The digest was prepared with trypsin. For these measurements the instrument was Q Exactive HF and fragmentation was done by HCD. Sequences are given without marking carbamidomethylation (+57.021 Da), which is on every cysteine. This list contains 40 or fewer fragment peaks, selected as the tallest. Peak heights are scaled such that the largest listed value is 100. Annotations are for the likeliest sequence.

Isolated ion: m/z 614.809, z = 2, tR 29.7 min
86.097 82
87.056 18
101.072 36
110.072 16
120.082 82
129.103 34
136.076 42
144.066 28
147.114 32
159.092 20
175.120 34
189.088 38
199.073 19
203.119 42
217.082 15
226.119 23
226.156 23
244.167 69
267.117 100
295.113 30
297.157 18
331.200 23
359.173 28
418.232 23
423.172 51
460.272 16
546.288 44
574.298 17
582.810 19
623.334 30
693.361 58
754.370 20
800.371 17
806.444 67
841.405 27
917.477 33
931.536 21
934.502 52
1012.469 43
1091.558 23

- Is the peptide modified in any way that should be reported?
  Yes - oxidation on M1.

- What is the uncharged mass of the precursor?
  Taking the proton mass 1.00728 off the m/z and then multiplying by 2 gives 1227.603 Da.

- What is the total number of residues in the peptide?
  Peptide length = 10 residues.

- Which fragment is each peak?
  m/z 147.114: y1
m/z 244.167: y2
m/z 331.200: y3
m/z 418.232: y4
m/z 546.288: y5
m/z 693.361: y6
m/z 806.444: y7
m/z 934.502: y8
m/z 295.113: b2
m/z 423.172: b3
m/z 129.103: y1-H2O
m/z 226.156: y2-H2O
m/z 917.477: y8-NH3
m/z 359.173: b3-CH4SO
m/z 267.117: a2
m/z 582.810: precursor-CH4SO^2+
m/z 86.097: imm(L/I)
m/z 101.072: imm(Q)
m/z 120.082: imm(F)

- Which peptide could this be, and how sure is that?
  M(ox)FQLFQSSPK
Probability correct: 99%

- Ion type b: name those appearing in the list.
  b2 and b3.

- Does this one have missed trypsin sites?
  There are none.